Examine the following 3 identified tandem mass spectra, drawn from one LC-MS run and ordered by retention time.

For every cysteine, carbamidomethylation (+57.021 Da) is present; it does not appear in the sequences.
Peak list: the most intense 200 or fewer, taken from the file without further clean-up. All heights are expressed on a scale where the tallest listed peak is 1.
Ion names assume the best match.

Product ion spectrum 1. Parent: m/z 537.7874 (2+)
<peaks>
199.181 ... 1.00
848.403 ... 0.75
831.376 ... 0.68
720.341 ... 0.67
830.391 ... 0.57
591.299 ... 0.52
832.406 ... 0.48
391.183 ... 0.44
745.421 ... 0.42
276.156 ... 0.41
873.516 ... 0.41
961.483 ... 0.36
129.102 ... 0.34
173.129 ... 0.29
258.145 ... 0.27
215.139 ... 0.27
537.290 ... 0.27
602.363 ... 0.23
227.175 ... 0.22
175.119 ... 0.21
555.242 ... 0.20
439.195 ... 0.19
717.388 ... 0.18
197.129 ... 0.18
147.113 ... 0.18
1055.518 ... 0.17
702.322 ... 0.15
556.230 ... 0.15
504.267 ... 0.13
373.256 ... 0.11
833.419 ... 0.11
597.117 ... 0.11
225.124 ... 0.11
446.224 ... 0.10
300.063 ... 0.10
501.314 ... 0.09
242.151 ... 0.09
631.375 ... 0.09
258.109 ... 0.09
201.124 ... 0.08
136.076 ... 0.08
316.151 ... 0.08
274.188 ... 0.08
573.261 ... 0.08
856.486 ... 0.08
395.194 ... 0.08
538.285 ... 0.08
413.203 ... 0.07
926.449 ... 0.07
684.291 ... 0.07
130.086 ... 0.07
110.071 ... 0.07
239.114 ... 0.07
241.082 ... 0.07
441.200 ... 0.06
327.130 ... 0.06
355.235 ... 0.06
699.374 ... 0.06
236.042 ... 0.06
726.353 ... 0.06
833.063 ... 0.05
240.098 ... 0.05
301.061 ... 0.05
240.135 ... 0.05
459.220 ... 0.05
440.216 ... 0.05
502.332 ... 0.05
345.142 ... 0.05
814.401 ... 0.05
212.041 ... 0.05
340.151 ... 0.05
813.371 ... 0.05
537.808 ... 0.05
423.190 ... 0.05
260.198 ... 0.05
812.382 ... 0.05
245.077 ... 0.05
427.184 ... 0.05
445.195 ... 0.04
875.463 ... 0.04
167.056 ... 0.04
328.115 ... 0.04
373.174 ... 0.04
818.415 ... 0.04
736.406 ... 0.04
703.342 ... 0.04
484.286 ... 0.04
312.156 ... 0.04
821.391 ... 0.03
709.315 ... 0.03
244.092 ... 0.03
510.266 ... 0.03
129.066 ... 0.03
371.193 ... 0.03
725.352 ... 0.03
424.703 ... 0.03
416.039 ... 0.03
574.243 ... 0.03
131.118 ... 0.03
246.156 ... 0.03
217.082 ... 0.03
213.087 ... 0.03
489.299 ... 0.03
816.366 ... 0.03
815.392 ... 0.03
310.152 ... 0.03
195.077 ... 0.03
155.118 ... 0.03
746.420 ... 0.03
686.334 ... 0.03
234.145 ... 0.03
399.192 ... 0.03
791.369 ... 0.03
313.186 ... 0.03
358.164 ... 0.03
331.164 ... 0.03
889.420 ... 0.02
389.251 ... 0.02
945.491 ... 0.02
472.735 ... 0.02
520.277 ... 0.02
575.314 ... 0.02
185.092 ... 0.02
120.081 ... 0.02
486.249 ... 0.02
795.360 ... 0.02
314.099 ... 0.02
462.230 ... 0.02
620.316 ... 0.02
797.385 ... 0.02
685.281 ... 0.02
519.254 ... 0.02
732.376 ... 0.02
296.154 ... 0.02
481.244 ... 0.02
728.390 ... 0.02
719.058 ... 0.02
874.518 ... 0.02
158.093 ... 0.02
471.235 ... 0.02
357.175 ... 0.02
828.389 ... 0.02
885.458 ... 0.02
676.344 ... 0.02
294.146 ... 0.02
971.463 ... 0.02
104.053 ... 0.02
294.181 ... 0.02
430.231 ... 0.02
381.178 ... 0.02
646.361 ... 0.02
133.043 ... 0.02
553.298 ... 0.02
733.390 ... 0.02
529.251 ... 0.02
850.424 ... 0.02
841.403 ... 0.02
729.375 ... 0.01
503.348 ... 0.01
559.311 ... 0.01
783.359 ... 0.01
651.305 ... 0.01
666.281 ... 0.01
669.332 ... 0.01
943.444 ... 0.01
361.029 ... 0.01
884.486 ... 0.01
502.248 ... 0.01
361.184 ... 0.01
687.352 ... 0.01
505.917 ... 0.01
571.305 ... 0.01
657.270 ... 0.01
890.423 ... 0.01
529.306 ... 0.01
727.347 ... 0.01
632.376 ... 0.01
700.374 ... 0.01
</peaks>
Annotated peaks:
  129.102 y1-H2O
  130.086 y1-NH3
  147.113 y1
  173.129 SI-CO internal
  199.181 a2
  201.124 SI internal
  217.082 ES internal
  227.175 b2
  240.098 QE-H2O internal
  242.151 LQ internal
  245.077 DE internal
  258.109 QE internal
  258.145 y2-H2O
  276.156 y2
  296.154 y5^2+
  316.151 SID internal
  327.130 QES-H2O internal
  340.151 IDE-H2O internal
  345.142 QES internal
  355.235 b3
  358.164 IDE internal
  371.193 LQE internal
  373.174 y3-H2O
  391.183 y3
  424.703 y7^2+
  445.195 ESID internal
  472.735 y8-NH3^2+
  481.244 y8^2+
  504.267 y4
  553.298 b5-H2O
  571.305 b5
  591.299 y5
  720.341 y6
  830.391 y7-H2O
  831.376 y7-NH3
  848.403 y7
  961.483 y8
Call: LLQESIDEK (confidence 0.99)
PTMs: none
Share of listed intensity explained: 49%
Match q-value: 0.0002

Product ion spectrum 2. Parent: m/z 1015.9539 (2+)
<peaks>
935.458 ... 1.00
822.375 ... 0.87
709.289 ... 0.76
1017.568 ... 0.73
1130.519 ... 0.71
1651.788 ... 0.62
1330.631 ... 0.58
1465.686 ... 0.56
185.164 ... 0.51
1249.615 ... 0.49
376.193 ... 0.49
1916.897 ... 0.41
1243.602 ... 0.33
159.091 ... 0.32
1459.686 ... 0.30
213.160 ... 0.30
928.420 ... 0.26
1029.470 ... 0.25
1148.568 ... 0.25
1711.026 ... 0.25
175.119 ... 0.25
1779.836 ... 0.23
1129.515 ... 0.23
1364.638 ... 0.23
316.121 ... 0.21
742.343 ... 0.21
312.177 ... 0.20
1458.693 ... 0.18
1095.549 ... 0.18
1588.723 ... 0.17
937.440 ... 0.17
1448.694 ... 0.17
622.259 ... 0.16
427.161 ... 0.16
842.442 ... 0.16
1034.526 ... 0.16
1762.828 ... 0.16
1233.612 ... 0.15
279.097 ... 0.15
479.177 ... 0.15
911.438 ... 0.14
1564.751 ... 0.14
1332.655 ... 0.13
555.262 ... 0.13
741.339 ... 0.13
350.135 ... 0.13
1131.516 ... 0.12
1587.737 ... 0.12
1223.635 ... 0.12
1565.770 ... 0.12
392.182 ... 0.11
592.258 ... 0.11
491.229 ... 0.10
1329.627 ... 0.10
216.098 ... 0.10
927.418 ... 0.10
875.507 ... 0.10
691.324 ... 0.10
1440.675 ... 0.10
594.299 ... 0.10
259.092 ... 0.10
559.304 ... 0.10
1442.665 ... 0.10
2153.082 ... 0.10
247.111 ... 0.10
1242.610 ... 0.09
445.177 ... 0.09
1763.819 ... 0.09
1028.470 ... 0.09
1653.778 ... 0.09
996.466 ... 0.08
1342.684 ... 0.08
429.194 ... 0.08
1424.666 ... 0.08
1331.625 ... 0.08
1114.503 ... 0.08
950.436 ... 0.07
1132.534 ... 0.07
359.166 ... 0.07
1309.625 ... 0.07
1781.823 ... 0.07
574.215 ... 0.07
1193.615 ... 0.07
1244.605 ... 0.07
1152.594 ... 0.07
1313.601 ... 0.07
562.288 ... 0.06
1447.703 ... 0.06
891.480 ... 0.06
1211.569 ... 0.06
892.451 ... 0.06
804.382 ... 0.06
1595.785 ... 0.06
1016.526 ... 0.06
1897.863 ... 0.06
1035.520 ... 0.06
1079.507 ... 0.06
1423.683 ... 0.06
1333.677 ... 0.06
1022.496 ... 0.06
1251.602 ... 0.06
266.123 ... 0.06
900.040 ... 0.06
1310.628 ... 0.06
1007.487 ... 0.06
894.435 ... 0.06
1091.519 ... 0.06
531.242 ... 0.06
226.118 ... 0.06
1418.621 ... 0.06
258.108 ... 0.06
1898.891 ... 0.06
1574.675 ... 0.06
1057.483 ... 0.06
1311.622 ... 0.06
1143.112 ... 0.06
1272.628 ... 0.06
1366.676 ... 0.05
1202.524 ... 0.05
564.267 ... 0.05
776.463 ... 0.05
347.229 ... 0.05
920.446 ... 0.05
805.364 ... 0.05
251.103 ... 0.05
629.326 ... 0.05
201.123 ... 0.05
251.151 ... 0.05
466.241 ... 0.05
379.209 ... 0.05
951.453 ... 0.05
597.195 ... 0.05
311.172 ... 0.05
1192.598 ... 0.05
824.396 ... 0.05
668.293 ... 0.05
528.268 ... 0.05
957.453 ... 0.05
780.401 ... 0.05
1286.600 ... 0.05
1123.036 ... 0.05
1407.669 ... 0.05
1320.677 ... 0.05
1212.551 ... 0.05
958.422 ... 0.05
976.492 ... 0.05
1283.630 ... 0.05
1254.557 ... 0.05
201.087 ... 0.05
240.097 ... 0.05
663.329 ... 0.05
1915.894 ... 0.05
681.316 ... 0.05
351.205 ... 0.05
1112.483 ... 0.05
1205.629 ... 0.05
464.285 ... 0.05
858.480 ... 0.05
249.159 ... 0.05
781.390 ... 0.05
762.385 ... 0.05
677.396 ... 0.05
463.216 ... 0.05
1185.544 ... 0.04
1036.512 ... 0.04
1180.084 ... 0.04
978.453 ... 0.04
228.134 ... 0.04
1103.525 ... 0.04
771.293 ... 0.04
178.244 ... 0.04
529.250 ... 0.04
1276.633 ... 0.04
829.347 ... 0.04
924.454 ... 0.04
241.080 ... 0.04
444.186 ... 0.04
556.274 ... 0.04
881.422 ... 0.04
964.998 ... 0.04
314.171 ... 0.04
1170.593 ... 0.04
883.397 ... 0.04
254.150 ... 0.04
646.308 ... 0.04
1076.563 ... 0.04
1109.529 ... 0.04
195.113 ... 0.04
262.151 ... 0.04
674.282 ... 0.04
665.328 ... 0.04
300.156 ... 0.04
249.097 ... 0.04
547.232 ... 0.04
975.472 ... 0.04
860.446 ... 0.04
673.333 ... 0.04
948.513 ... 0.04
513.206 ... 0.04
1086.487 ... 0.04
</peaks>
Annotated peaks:
  159.091 Imm-W
  175.119 y1
  241.080 b2-H2O
  259.092 b2
  312.177 y2
  427.161 b3-H2O
  445.177 b3
  555.262 y4
  574.215 b4
  665.328 y10^2+
  741.339 y5
  771.293 b6-H2O
  927.418 y6
  1028.470 y7
  1086.487 b9-H2O
  1112.483 y8-NH3
  1129.515 y8
  1242.610 y9
  1329.627 y10
  1440.675 y11-NH3
Call: EEWEQSITTWWNEHR (confidence 0.90)
PTMs: none
Share of listed intensity explained: 10%
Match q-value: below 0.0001
Probably mixed in: VLYDAEISQIHQSVTDTNVILSMDNSR, 3+, precursor 1016.84. Ions: b2 213.160, y2 262.151, y3 376.193, b5 562.288, y5 622.259, b6 691.324, y6 709.289, y7 822.375, y8 935.458, y9 1034.526, y10 1148.568, y11 1249.615, y12 1364.638, y13 1465.686, y14 1564.751, y15 1651.788, y17 1916.897

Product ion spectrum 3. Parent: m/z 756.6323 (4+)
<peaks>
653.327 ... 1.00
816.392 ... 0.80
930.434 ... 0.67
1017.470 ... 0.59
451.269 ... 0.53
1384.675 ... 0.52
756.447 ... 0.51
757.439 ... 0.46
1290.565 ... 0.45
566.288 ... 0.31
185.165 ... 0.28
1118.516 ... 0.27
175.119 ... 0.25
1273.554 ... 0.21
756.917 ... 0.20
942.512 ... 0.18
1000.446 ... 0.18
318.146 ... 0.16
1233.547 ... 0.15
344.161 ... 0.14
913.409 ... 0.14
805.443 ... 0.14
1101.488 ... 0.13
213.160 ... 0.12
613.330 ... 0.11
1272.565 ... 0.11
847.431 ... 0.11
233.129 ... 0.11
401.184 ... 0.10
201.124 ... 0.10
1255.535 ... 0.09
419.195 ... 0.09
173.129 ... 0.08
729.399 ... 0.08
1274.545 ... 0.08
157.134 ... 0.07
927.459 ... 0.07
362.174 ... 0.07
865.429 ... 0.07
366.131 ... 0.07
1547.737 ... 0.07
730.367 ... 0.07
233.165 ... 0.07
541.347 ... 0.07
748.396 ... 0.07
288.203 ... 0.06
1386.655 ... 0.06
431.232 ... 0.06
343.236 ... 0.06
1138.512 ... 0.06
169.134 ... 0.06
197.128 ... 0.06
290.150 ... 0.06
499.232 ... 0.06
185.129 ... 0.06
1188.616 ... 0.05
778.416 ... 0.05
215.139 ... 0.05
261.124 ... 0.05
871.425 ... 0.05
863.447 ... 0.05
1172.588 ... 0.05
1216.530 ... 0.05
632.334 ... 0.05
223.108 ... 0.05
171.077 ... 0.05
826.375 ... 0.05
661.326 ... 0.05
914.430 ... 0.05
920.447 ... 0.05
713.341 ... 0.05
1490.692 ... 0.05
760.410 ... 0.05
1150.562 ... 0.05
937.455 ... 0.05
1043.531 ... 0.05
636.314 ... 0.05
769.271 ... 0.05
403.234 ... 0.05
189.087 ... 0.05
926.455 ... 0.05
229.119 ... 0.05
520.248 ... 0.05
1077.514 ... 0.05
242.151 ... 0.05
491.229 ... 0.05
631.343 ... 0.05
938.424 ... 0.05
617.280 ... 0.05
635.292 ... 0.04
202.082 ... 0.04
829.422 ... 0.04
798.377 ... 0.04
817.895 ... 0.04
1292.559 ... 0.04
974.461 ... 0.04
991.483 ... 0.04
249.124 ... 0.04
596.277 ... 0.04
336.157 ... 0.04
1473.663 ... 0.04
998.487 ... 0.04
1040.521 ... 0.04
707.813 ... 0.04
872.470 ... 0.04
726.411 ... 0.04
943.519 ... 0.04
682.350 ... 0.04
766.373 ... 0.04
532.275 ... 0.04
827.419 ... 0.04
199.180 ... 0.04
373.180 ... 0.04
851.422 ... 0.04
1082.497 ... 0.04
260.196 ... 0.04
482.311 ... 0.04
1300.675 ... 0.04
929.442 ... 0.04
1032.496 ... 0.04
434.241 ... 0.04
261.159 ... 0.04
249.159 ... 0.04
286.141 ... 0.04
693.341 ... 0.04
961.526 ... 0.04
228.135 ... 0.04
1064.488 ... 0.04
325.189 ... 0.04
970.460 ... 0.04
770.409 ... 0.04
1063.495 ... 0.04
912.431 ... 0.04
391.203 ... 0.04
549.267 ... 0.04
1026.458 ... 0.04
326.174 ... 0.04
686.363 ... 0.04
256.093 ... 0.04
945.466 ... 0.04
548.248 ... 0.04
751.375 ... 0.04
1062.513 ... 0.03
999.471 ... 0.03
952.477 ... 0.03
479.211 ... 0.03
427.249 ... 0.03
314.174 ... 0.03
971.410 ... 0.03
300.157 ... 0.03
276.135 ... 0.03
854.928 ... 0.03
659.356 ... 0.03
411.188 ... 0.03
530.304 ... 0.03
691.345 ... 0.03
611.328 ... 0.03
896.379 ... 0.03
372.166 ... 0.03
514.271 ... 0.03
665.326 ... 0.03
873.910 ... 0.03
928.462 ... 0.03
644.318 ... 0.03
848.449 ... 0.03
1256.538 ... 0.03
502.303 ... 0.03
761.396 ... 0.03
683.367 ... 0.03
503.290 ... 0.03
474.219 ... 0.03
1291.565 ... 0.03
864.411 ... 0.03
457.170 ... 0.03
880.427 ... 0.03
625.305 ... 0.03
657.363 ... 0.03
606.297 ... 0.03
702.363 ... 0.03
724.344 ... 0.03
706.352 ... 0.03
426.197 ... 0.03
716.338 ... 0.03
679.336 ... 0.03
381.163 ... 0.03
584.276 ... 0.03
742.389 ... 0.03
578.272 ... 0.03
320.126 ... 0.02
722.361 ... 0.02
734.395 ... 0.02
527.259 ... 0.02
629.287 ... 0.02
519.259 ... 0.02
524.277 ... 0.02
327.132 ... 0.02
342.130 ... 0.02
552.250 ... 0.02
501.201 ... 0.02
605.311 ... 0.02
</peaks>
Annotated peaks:
  157.134 a2
  175.119 y1
  185.129 b2
  314.174 b3
  427.249 b4
  613.330 b6
  644.318 y11^2+
  726.411 b7
  805.443 y7
  817.895 y14^2+
  942.512 y8
  943.519 y8 13C
  1043.531 y9
  1172.588 y10
  1384.675 y12
  1547.737 y13
Call: ALELADILFFQQSYPDETHGLSHVHR (confidence 0.90)
PTMs: none
Share of listed intensity explained: 11%
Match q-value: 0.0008
Probably mixed in: VLGPYTFSIGDTSNYSDYIR, 3+, precursor 756.70. Ions: b2 213.160, y2 288.203, y3 451.269, b6 631.343, y5 653.327, b7 778.416, y6 816.392, y7 930.434, y8 1017.470, y9 1118.516, y10 1233.547, y11 1290.565

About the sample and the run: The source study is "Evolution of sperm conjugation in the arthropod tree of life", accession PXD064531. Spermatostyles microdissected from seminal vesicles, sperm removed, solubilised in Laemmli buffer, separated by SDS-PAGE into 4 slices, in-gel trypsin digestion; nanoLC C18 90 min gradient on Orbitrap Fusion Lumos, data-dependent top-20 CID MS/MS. Experimental condition: organism: Cuerna striata; material: spermatostyles (pooled from several males); extract: SDS-PAGE gel slice, in-gel tryptic digest; fraction: gel slice 2. Digested with trypsin. The mass spectrometer used for acquisition was Orbitrap Fusion Lumos.